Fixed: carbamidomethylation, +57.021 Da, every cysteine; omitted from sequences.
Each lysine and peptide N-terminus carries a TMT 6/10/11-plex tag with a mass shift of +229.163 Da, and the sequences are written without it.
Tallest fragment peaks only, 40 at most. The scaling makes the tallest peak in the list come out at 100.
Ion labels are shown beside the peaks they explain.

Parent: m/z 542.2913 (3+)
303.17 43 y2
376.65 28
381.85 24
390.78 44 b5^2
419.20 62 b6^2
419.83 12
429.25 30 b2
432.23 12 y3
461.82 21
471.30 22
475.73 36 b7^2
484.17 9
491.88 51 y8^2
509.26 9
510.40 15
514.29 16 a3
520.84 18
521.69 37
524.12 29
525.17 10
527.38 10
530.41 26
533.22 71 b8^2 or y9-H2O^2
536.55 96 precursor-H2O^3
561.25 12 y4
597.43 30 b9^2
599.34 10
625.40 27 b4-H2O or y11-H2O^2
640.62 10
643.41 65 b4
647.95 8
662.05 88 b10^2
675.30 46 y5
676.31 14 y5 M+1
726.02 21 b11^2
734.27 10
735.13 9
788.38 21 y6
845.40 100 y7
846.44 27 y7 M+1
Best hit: QALTHGLNEEQR (99%)
Mods: only the fixed ones | Elemental formula: C65[13C]4H114N21[15N]O23 | Calculated monoisotopic mass: 1623.8532 Da | Precursor error: -0.7 ppm | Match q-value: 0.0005 | From protein: Importin 7 (Predicted), isoform CRA_c (Ipo7, A6I801) | Organism: Rattus norvegicus | Measured neutral mass: 1623.852 Da | Termini: one end was not made by the enzyme

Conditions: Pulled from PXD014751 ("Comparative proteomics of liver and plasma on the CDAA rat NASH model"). Organism: Rattus norvegicus. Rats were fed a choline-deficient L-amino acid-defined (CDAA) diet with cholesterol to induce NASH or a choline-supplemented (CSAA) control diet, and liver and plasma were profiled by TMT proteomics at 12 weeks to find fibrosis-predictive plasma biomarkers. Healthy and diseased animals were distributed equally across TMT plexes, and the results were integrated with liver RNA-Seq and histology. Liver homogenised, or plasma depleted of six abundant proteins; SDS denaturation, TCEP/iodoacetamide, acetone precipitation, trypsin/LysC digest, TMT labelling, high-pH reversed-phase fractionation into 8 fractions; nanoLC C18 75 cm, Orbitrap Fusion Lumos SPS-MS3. Sample details: strain: Han Wistar (RjHan:WI); time: 12 weeks on diet; diet: CDAA and CSAA animals mixed in one TMT plex. The proteins had been digested by trypsin. Acquired on Orbitrap Fusion Lumos with CID. The fragment scans are low resolution (about ±0.5 m/z).